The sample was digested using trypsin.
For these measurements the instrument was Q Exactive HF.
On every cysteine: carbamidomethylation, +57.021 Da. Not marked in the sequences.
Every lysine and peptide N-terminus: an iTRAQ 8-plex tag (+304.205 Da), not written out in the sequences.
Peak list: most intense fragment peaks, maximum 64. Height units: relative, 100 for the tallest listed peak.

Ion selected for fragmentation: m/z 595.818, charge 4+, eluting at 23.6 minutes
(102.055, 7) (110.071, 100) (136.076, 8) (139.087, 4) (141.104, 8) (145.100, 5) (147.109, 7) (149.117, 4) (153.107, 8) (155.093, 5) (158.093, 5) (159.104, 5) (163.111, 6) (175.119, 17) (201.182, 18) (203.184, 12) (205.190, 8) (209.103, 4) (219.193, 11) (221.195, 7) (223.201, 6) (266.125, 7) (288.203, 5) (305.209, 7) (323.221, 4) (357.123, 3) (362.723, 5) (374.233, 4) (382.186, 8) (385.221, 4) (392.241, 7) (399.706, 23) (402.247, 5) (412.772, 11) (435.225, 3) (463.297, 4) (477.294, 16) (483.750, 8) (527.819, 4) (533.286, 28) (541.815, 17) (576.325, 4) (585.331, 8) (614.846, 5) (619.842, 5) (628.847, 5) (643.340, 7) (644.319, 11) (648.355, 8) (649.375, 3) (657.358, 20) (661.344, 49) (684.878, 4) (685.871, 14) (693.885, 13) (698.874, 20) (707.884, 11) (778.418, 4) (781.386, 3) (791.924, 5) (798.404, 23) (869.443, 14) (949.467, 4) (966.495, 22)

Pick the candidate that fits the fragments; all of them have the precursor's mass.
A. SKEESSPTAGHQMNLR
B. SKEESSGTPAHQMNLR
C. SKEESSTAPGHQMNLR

B, which is SKEESSGTPAHQMNLR.

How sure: 99%
Assigned peaks: 175.119 y1, 288.203 y2, 402.247 y3, 533.286 y4, 661.344 y5, 798.404 y6, 399.706 y6 2+, 869.443 y7, 435.225 y7 2+, 966.495 y8, 483.750 y8 2+, 392.241 b1, 412.772 b2 2+, 477.294 b3 2+, 541.815 b4 2+, 585.331 b5 2+, 628.847 b6 2+, 657.358 b7 2+, 707.884 b8 2+, 791.924 b10 2+, 158.093 y1-NH3, 385.221 y3-NH3, 644.319 y5-NH3, 781.386 y6-NH3, 949.467 y8-NH3, 576.325 b5-H2O 2+, 619.842 b6-H2O 2+, 648.355 b7-H2O 2+, 698.874 b8-H2O 2+, 209.103 int. AH, 266.125 int. HQ, 102.055 imm. E, 110.071 imm. H